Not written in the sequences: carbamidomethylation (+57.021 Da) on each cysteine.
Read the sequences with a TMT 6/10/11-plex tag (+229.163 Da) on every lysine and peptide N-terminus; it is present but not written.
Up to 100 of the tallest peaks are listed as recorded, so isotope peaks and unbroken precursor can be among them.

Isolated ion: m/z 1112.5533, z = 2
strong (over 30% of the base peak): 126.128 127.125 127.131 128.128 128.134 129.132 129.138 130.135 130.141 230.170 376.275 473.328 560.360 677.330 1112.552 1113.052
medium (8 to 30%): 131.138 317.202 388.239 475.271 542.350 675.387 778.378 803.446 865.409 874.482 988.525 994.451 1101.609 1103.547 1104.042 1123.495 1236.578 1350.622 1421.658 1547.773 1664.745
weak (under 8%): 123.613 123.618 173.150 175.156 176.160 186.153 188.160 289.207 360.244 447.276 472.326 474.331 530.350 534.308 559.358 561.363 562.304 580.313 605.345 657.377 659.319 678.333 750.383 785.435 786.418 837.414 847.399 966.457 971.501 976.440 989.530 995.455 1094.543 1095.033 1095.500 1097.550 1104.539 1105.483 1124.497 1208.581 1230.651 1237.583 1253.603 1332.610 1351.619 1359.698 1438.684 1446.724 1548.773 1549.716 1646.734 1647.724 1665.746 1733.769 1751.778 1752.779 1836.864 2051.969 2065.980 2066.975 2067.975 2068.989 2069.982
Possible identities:
  SASSDTSEELNAQDSPK, 99%
Modifications: only the fixed ones | Elemental formula: C85[13C]8H152N22[15N]2O38 | Cleavages seen: 16 of 16 | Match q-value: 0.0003 | Source protein: Na(+)/H(+) exchange regulatory cofactor NHE-RF1 (Nherf1, Q9JJ19) | Species: Rattus norvegicus | Neutral mass: 2223.092 Da
Fragment annotation: 126.13 [reporter ion], 127.13 [reporter ion], 127.13 [reporter ion], 128.13 [reporter ion], 128.13 [reporter ion], 129.13 [reporter ion], 129.14 [reporter ion], 130.14 [reporter ion], 130.14 [reporter ion], 131.14 [reporter ion], 230.17 [cleaved tag], 289.21 [a1], 317.20 [b1], 360.24 [a2], 376.28 [y1], 388.24 [b2], 447.28 [a3], 473.33 [y2], 474.33 [y2 isotope], 475.27 [b3], 534.31 [a4], 542.35 [y3-H2O], 560.36 [y3], 561.36 [y3 isotope], 562.30 [b4], 657.38 [y4-H2O], 659.32 [b5-H2O], 675.39 [y4], 677.33 [b5], 678.33 [b5 isotope], 750.38 [a6], 778.38 [b6], 785.44 [y5-H2O], 786.42 [y5-NH3], 803.45 [y5], 837.41 [a7], 847.40 [b7-H2O], 865.41 [b7], 874.48 [y6], 966.46 [a8], 971.50 [y7-NH3], 976.44 [b8-H2O], 988.53 [y7], 989.53 [y7 isotope], 994.45 [b8], 995.46 [b8 isotope], 1095.50 [a9], 1101.61 [y8], 1103.55 [p-H2O^2+], 1104.04 [p-H2O^2+ isotope], 1104.54 [p-H2O^2+ 2nd isotope], 1105.48 [b9-H2O], 1112.55 [p^2+], 1113.05 [p^2+ isotope], 1123.50 [b9], 1124.50 [b9 isotope], 1208.58 [a10], 1230.65 [y9], 1236.58 [b10], 1237.58 [b10 isotope], 1332.61 [b11-H2O], 1350.62 [b11], 1351.62 [b11 isotope], 1359.70 [y10], 1421.66 [b12], 1446.72 [y11], 1547.77 [y12], 1548.77 [y12 isotope], 1549.72 [b13], 1646.73 [b14-H2O], 1647.72 [b14-H2O isotope], 1664.75 [b14], 1665.75 [b14 isotope], 1733.77 [b15-H2O], 1751.78 [b15], 1752.78 [b15 isotope], 1836.86 [y15]

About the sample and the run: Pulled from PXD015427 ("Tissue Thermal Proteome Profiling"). Organism(s): Rattus norvegicus. The digestion used trypsin. Instrument = Q Exactive; fragmentation = HCD.